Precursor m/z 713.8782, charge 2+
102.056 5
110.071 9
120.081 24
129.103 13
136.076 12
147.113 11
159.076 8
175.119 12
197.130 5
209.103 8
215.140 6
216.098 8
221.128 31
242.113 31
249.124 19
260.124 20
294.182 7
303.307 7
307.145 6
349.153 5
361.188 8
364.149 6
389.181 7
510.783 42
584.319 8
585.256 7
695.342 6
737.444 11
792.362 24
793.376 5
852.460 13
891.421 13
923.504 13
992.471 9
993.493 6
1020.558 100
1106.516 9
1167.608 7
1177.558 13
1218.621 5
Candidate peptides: {"SATFPADIQHLAR": "secure, 99%"}
Modifications: none | Molecular formula: C63H99N19O19 | Precursor error: +3.8 ppm | Cleavages seen: 7 of 12 | Measured neutral mass: 1425.742 Da | Specificity: one end was not made by the enzyme
Ion assignments:
110.071,Imm-H
120.081,Imm-F
159.076,b2
175.119,y1
221.128,TF-CO internal
242.113,b3-H2O
249.124,TF internal
260.124,b3
389.181,b4-H2O
510.783,y9++
584.319,y10++
737.444,y6
852.460,y7
923.504,y8
1020.558,y9

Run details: Enzyme used for proteolysis: trypsin. Fragmentation type: HCD.